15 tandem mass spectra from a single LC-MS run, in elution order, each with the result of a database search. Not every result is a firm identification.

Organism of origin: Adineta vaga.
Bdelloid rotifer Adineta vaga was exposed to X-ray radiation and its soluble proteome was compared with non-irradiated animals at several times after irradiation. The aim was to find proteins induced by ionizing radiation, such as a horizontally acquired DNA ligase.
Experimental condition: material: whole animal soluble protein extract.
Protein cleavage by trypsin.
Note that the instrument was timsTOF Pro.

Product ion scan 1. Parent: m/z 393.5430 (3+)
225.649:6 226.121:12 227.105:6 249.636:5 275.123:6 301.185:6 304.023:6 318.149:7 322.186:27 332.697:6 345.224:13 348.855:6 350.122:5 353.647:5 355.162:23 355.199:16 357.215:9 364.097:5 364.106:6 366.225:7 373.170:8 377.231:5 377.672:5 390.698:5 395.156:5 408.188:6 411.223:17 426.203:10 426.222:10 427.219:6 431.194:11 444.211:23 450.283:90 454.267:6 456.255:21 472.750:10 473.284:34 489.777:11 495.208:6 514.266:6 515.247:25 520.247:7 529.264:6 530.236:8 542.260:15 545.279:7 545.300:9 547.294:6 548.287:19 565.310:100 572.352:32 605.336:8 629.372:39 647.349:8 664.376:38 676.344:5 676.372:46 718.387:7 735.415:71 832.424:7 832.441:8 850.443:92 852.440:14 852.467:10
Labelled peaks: none
Match: not identified

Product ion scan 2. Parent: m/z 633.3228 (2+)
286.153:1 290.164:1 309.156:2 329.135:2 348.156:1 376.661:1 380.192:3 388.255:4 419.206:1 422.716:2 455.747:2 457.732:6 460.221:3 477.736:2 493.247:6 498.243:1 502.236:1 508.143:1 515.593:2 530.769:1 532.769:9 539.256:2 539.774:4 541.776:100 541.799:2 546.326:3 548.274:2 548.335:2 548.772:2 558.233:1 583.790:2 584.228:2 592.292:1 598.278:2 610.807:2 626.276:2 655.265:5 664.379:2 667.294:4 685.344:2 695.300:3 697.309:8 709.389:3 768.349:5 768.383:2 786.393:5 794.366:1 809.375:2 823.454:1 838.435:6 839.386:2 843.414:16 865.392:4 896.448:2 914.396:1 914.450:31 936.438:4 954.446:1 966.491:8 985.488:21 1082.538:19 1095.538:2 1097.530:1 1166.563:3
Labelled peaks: 546.326 [y4], 709.389 [y5], 838.435 [y6], 966.491 [y8], 1095.538 [y9], 548.274 [y9²⁺], 1166.563 [y10], 583.790 [y10²⁺], 539.256 [b6-H2O]
Match: VAEGAEYVK[Carbamidomethyl]DK (35%)

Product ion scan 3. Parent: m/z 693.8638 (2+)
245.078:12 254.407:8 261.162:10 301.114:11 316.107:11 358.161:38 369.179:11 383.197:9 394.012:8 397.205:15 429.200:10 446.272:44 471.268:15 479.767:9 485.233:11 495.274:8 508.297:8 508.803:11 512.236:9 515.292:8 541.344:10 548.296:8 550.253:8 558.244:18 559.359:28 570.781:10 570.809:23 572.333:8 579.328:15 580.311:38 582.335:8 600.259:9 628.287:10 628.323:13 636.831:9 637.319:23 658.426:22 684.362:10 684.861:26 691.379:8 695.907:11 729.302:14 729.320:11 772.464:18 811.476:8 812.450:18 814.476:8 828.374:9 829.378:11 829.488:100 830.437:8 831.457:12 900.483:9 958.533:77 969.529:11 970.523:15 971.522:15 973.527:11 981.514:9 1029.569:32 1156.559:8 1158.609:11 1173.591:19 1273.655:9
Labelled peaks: 446.272 [y4], 559.359 [y5], 658.426 [y6], 772.464 [y7], 829.488 [y8], 958.533 [y9], 479.767 [y9²⁺], 1029.569 [y10], 515.292 [y10²⁺], 1158.609 [y11], 1273.655 [y12], 637.319 [y12²⁺], 358.161 [b3], 429.200 [b4], 558.244 [b5], 729.302 [b7], 828.374 [b8], 812.450 [y8-NH3], 570.809 [y11-H2O²⁺], 628.323 [y12-H2O²⁺], 684.861 [parent-H2O²⁺], 245.078 [internal DE], 301.114 [internal EGN]
Match: LDEAEGNVLK[Carbamidomethyl]GGK (70%)

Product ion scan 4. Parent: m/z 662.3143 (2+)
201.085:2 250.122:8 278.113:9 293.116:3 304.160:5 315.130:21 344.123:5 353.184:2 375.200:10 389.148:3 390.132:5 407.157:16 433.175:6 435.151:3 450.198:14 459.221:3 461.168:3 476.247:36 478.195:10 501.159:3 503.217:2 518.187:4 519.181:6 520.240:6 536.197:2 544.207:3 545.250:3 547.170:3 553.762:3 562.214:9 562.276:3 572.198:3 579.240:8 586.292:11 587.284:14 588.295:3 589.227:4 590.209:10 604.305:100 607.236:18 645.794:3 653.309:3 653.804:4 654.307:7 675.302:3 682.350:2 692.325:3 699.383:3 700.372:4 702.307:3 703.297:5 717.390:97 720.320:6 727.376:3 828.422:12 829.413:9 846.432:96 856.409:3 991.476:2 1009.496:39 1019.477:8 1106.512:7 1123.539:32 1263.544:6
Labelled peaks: none
Match: unassigned

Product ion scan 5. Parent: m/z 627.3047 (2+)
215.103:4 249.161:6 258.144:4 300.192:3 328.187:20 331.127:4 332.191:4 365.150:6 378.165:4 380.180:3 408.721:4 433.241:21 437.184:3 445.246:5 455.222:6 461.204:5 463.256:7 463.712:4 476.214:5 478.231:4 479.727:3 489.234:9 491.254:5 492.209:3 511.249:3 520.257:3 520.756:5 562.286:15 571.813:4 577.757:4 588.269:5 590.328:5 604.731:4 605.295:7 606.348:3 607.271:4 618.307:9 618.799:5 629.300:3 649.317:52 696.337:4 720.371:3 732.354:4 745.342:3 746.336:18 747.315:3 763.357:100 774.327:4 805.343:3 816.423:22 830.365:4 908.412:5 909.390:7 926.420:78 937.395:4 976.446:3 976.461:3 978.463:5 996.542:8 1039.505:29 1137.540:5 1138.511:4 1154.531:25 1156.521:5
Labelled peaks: 332.191 [y3], 562.286 [y5], 649.317 [y6], 763.357 [y7], 926.420 [y8], 463.712 [y8²⁺], 1039.505 [y9], 520.257 [y9²⁺], 1154.531 [y10], 215.103 [b2], 328.187 [b3], 491.254 [b4], 605.295 [b5], 258.144 [y2-NH3], 745.342 [y7-H2O], 746.336 [y7-NH3], 908.412 [y8-H2O], 909.390 [y8-NH3], 511.249 [y9-H2O²⁺], 588.269 [b5-NH3], 300.192 [a3], 463.256 [a4], 618.307 [parent-H2O²⁺], 618.799 [parent-NH3²⁺], 478.231 [internal LYNS]
Match: VDLYNSE[Methyl]SGQK (30%)

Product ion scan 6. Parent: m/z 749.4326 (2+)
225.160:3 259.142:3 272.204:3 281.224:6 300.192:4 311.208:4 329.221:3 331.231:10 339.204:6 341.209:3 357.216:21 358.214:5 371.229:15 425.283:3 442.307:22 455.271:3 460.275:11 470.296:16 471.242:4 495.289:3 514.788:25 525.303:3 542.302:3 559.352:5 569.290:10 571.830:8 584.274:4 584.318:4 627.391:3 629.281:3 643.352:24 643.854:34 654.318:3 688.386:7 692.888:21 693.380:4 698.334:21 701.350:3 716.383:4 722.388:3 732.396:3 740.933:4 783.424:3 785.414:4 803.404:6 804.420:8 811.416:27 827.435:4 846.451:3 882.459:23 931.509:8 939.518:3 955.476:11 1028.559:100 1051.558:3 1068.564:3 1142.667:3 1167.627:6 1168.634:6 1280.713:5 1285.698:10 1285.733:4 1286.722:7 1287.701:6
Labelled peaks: none
Match: unidentified

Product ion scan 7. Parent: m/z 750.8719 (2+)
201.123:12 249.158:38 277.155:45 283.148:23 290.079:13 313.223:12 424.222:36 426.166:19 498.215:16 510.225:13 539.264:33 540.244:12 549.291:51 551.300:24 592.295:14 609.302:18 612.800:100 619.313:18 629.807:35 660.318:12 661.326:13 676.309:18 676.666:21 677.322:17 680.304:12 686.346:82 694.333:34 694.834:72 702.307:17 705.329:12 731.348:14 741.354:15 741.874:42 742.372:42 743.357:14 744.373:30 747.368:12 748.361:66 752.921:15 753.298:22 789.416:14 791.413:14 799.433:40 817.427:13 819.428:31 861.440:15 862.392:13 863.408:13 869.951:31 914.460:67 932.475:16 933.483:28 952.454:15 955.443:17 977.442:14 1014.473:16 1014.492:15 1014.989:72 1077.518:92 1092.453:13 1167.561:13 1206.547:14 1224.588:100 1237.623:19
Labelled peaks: none
Match: not identified

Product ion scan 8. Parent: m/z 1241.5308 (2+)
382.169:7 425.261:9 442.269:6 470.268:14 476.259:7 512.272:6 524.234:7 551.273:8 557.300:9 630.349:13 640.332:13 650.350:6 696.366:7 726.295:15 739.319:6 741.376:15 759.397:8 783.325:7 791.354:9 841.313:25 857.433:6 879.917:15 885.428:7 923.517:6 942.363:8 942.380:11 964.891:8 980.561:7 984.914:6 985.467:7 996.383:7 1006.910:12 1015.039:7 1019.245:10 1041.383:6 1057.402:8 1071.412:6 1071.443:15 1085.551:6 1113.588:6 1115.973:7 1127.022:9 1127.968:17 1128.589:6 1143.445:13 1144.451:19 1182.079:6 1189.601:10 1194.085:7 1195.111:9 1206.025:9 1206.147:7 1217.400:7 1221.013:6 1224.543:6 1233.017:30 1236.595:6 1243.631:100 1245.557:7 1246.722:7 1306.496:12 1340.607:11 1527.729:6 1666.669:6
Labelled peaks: 726.295 [y5], 841.313 [y6], 942.363 [y7], 1143.445 [y9], 1306.496 [y10], 1666.669 [y13], 1144.451 [y9 M+1]
Match: VELGVSATGSC[Carbamidomethyl]IYSNTDC[Carbamidomethyl]FEDR at M+2 (90%)
Modifications: carbamidomethylation on C11 and carbamidomethylation on C18

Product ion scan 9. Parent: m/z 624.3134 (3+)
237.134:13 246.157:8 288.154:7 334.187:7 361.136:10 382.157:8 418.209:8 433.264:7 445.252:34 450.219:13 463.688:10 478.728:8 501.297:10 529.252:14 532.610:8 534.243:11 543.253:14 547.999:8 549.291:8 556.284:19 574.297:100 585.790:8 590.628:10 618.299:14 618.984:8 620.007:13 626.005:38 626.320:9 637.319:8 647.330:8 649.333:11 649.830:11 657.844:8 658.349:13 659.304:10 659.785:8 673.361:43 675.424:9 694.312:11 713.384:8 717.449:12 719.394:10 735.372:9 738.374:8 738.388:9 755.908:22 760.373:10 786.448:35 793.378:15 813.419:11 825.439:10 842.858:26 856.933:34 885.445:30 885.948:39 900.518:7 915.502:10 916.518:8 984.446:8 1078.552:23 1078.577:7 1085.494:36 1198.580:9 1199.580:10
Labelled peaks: 246.157 [y2], 445.252 [y4], 574.297 [y5], 673.361 [y6], 786.448 [y7], 915.502 [y8], 1078.552 [y9], 657.844 [y11²⁺], 755.908 [y13²⁺], 813.419 [y14²⁺], 556.284 [y5-H2O], 649.333 [y11-NH3²⁺], 334.187 [internal PVH], 649.830 [y11-NH3²⁺ M+1], 658.349 [y11²⁺ M+1]
Match: AGN[Deamidated]DPVHVYELVEQAAR at M+2 (80%); AGNDPVHVYELVEQAAR at M+3 (10%)
The extra dalton could be deamidation or an isotope peak.
Protein match: Alkylglycerone-phosphate synthase (EDS130_LOCUS3738, A0A813RC93)

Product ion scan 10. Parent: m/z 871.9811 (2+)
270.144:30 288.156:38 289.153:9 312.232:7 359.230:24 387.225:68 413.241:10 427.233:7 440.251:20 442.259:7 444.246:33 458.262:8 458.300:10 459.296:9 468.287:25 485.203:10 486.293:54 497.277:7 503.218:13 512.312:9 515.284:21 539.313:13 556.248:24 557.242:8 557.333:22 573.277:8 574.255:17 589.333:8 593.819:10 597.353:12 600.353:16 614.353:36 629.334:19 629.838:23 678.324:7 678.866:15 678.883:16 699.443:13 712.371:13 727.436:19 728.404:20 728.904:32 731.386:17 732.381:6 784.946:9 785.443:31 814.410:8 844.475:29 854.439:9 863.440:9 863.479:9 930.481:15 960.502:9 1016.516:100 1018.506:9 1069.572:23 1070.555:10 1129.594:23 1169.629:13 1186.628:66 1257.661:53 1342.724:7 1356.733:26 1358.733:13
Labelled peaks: none
Match: none found

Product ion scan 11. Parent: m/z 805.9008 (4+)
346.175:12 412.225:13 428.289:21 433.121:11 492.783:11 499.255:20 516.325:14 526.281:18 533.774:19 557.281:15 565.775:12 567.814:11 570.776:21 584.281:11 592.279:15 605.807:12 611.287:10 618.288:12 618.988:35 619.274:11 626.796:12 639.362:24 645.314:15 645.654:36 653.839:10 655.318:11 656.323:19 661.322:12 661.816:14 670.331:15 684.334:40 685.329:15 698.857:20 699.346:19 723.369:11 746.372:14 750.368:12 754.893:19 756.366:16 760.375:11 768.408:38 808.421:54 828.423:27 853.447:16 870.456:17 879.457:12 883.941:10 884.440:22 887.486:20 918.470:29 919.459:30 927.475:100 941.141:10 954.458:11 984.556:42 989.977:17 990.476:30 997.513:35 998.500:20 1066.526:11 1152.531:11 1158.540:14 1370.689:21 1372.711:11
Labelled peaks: 428.289 [y4], 984.556 [y9], 492.783 [y9²⁺], 754.893 [y13²⁺], 828.423 [y14²⁺], 927.475 [y16²⁺], 526.281 [b5], 639.362 [b6], 768.408 [b7], 997.513 [b9], 499.255 [b9²⁺], 684.334 [b12²⁺], 746.372 [y13-NH3²⁺], 918.470 [y16-H2O²⁺], 1158.540 [b20-H2O²⁺], 346.175 [internal PTF]
Match: LAGHFLETQC[Carbamidomethyl]LN[Ammonia-loss]PTFLC[Carbamidomethyl]NHPQLMSPLAK (40%)

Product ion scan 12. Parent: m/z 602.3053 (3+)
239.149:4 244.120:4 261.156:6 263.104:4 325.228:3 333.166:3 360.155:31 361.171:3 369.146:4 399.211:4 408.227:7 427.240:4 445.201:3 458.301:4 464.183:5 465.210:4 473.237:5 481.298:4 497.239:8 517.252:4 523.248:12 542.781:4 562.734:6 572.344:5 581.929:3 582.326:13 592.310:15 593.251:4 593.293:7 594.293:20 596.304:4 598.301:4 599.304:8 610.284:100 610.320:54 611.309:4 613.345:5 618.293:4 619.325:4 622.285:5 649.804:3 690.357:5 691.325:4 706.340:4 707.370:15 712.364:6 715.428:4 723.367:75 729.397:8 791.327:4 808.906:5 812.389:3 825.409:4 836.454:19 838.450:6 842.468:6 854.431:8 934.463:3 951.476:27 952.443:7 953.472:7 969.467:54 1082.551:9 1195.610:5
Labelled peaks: 261.156 [y2], 408.227 [y3], 523.248 [y4], 610.284 [y5], 723.367 [y6], 836.454 [y7], 951.476 [y8], 1195.610 [y10], 598.301 [y10²⁺], 838.450 [y14²⁺], 369.146 [b3], 497.239 [b4], 610.320 [b5], 707.370 [b6], 854.431 [b7], 969.467 [b8], 1082.551 [b9], 593.251 [y5-NH3], 706.340 [y6-NH3], 934.463 [y8-NH3], 592.310 [b5-H2O], 593.293 [b5-NH3], 690.357 [b6-NH3], 952.443 [b8-NH3], 582.326 [a5], 596.304 [parent-H2O³⁺], 263.104 [internal FD], 360.155 [internal PFD], 473.237 [internal LPFD]
Match: EE[Dehydrated]QKLPFDLLSDFNK (55%); E[Dehydrated]EQKLPFDLLSDFNK (30%)
The site of the modification is ambiguous.

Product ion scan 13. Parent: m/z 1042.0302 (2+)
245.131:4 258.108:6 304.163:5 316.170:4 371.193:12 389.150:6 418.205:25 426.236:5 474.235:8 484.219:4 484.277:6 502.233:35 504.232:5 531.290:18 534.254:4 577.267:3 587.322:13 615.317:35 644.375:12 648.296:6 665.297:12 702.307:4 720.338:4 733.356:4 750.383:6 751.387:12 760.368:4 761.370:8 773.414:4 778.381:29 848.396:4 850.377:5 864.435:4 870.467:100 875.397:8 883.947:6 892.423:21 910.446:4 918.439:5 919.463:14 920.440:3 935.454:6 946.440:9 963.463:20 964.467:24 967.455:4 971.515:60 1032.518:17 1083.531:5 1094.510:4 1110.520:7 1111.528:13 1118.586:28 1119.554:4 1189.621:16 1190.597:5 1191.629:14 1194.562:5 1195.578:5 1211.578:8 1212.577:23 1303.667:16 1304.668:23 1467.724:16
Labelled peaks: 304.163 [y2], 418.205 [y3], 531.290 [y4], 644.375 [y5], 773.414 [y6], 870.467 [y7], 883.947 [y15²⁺], 919.463 [y16²⁺], 245.131 [b2], 316.170 [b3], 1212.577 [b11], 910.446 [y16-H2O²⁺], 1194.562 [b11-H2O], 1032.518 [parent-H2O²⁺]
Match: MLAGDLYDAYVPELLNER at M+1 (75%)

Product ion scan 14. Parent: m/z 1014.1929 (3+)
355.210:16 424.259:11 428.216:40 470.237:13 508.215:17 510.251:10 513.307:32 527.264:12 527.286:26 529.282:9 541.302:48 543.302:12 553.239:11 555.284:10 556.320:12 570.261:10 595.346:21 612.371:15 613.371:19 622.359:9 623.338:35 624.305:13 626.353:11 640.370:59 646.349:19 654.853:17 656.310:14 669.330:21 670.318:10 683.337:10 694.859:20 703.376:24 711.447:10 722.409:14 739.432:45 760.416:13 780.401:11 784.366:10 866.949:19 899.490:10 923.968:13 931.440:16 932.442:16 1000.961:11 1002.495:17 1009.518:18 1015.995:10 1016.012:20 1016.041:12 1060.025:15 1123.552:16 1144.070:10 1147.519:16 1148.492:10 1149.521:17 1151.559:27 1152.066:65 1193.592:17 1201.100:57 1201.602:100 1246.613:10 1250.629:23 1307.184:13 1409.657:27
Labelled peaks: 355.210 [y3], 470.237 [y4], 656.310 [y5], 784.366 [y6], 931.440 [y7], 1016.012 [y17²⁺], 428.216 [b4], 541.302 [b5], 1009.518 [b10], 513.307 [a5], 932.442 [y7 M+1]
Match: LAENLSVGPQGVDPIRYVAEFQWDHAK at M+1 (60%); LAENLSVGPQ[Deamidated]GVDPIRYVAEFQWDHAK (25%)
The extra dalton could be deamidation or an isotope peak.
Protein match: Enoyl reductase (ER) domain-containing protein (EDS130_LOCUS1061, A0A814E3E7)

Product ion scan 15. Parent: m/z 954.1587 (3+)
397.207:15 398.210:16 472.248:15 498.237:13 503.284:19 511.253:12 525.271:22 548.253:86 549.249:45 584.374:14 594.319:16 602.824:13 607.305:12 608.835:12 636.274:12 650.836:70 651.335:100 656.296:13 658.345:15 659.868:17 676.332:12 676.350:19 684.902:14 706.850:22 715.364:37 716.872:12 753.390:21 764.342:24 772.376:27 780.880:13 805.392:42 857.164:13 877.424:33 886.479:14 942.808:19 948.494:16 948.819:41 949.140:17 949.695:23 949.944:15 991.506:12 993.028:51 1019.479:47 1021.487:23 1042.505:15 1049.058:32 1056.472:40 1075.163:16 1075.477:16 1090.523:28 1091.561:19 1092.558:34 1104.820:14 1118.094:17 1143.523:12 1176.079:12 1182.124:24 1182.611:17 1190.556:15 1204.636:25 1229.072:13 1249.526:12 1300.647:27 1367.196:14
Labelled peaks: 548.253 [y5], 676.350 [y6], 805.392 [y7], 1019.479 [y9], 1090.523 [y10], 1300.647 [y12], 650.836 [y12²⁺], 772.376 [y14²⁺], 1049.058 [y19²⁺], 1182.124 [y21²⁺], 498.237 [b4], 764.342 [b6], 877.424 [b7], 1091.561 [b9], 1204.636 [b10], 602.824 [b10²⁺], 716.872 [b12²⁺], 658.345 [y6-H2O], 594.319 [b10-NH3²⁺], 948.494 [parent-NH3³⁺], 397.207 [internal PLAD], 651.335 [y12²⁺ M+1]
Match: C[Carbamidomethyl]Q[Ammonia-loss]LIEHILTLLDQPLADVEKPGSC[Carbamidomethyl]K (70%)